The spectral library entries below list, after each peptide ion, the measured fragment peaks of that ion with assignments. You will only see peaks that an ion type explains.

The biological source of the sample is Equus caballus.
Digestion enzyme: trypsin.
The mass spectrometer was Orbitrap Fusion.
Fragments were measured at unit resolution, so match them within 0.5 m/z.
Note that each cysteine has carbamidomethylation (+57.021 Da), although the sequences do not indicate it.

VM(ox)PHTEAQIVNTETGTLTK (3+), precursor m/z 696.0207
(512.28) 1.00 [b9 2+]
(561.83) 0.95 [b10 2+]
(619.00) 0.41 [b11 2+]
(620.40) 0.27 [y6]
(669.59) 0.51 [b12 2+]
(734.09) 0.47 [b13 2+]
(749.42) 0.29 [y7]
(784.40) 0.23 [b14 2+]
(850.52) 0.28 [y8]
(910.55) 0.24 [b8]
(920.65) 0.32 [y17 2+]
(964.52) 0.92 [y9]
(965.50) 0.27 [y9 isotope]
(970.73) 0.25 [b18 2+]
(1023.45) 0.27 [b9]
(1063.62) 0.34 [y10]
Estimated probability: 0.99

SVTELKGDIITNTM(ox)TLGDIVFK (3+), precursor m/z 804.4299
(294.22) 0.12 [y2]
(393.23) 0.24 [y3]
(506.35) 0.08 [y4]
(579.38) 0.13 [b11 2+]
(618.80) 0.14 [y11-H2O 2+]
(621.44) 0.17 [y5]
(669.58) 0.48 [y12-H2O 2+]
(678.44) 1.00 [y6]
(679.42) 0.22 [y6 isotope]
(687.09) 0.19 [b13 2+]
(735.12) 0.14 [y13 2+]
(760.42) 0.13 [b14 2+]
(791.52) 0.22 [y7]
(830.40) 0.08 [b8]
(858.67) 0.47 [b16-H2O 2+]
(867.59) 0.34 [b16 2+]
(892.56) 0.25 [y8]
(893.49) 0.09 [y8 isotope]
(896.23) 0.18 [b17 2+]
(943.44) 0.26 [b9]
(953.68) 0.21 [b18 2+]
(1010.21) 0.67 [b19 2+]
(1050.72) 0.27 [b20-H2O 2+]
(1056.60) 0.44 [b10]
(1057.61) 0.27 [b10 isotope]
(1059.74) 0.66 [b20 2+]
(1113.44) 0.16 [y20 2+]
(1124.31) 0.27 [b21-H2O 2+]
(1133.34) 0.49 [b21 2+]
(1140.57) 0.10 [y10]
(1157.65) 0.12 [b11]
(1254.71) 0.07 [y11]
(1271.65) 0.11 [b12]
Estimated probability: 0.99